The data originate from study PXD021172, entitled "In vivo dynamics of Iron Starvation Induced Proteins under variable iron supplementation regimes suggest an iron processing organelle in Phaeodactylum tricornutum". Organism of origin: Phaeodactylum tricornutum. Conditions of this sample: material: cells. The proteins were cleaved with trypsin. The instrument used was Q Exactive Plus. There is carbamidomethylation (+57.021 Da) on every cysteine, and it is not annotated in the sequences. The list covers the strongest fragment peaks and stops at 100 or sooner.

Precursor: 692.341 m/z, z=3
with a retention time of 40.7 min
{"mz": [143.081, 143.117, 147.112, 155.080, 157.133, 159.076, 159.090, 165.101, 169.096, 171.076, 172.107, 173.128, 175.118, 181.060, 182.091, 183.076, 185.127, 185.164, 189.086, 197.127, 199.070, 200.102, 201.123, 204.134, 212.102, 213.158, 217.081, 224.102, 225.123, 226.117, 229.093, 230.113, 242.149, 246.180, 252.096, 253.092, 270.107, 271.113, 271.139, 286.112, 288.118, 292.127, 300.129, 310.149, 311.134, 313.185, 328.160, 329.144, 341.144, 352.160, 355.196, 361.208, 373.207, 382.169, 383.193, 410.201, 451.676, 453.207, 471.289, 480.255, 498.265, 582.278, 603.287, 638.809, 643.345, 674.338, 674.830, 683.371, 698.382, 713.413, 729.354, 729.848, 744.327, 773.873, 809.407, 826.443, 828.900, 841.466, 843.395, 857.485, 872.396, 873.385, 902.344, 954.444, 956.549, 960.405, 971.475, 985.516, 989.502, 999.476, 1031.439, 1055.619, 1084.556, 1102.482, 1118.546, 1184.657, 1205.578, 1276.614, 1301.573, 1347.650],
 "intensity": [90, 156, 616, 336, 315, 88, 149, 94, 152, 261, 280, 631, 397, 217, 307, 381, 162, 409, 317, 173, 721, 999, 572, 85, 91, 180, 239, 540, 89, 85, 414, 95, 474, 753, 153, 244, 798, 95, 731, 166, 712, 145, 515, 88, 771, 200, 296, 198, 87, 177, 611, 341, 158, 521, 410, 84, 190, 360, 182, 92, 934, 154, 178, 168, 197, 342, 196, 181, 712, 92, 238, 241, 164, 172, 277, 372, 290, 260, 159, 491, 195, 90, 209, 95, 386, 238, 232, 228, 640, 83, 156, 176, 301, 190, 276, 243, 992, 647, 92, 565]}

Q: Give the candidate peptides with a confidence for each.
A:
1) ESALQAQAASEYQSIHDVK: confident, 99%

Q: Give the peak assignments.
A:
- 147.11: y1
- 189.09: a2
- 199.07: b2-H2O
- 212.10: int(AAS-H2O)
- 217.08: b2
- 230.11: int(AAS)
- 246.18: y2
- 270.11: b3-H2O
- 271.14: int(AQA)
- 288.12: b3
- 313.19: int(ALQ)
- 328.16: int(QAQ)
- 352.16: int(HDV)
- 361.21: y3
- 383.19: b4-H2O
- 453.21: int(SIHD)
- 480.26: y4-H2O
- 498.27: y4
- 603.29: y10²⁺
- 638.81: y11²⁺
- 698.38: y6
- 729.35: y13-H2O²⁺
- 729.85: y13-NH3²⁺
- 773.87: y14²⁺
- 809.41: y7-NH3
- 826.44: y7
- 828.90: y15-H2O²⁺
- 989.50: y8
- 1118.55: y9
- 1205.58: y10
- 1276.61: y11
- 1347.65: y12

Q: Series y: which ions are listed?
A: y1, y2, y3, y4, y6, y7, y8, y9, y10, y11, y12 and y14.

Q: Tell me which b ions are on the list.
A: b2 and b3.

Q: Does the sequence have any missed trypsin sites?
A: None were missed.